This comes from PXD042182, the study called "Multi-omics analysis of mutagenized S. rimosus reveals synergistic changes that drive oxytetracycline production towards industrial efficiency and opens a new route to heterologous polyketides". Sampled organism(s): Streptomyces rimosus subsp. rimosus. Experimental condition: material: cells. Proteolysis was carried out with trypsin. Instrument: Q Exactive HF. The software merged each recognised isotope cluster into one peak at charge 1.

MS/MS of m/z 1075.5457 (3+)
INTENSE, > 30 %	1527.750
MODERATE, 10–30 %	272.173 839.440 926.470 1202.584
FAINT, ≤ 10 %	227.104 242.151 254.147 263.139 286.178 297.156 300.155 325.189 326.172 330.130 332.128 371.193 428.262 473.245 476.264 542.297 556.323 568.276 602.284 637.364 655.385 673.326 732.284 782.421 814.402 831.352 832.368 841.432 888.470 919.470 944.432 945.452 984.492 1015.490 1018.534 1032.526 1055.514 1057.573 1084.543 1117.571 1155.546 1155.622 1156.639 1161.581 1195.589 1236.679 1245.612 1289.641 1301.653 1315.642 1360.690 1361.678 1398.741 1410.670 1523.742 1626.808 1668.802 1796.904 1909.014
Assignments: {"272.173": "y2 +PR", "428.262": "y4 +GV", "556.323": "y6 +GA", "782.421": "y8 +PE", "839.440": "y9 +G", "926.470": "y10 +S", "1055.514": "y11 +E", "1202.584": "y12 +F", "1301.653": "y13 +V", "1527.750": "y15 +PE", "1626.808": "y16 +V", "1796.904": "y18 +GL", "332.128": "b3 +AME", "732.284": "b7", "831.352": "b8 +V", "944.432": "b9 +L", "1015.490": "b10 +A", "1315.642": "b14", "1155.546": "b12-H2O", "227.104": "internal PE", "242.151": "internal ALG", "286.178": "internal LAT", "300.155": "internal EAV", "325.189": "internal AGVP", "326.172": "internal VPE", "330.130": "internal EAE", "473.245": "internal PEVF", "602.284": "internal PEVFE"}
Putative IDs:
#1 AMEAEEAVLATGAALGLVPEVFESGPEGAGVPR - 99%
Mods: none; Chemical formula: C141H226N36O48S; Error: +2.5 ppm; Intensity explained: 69%; Bonds covered: 18 of 32; Protein match: Uncharacterized protein (SRIMR7_32120, A0ABY3Z9I7); Protein positions: 90-122; Neutral mass: 3223.615 Da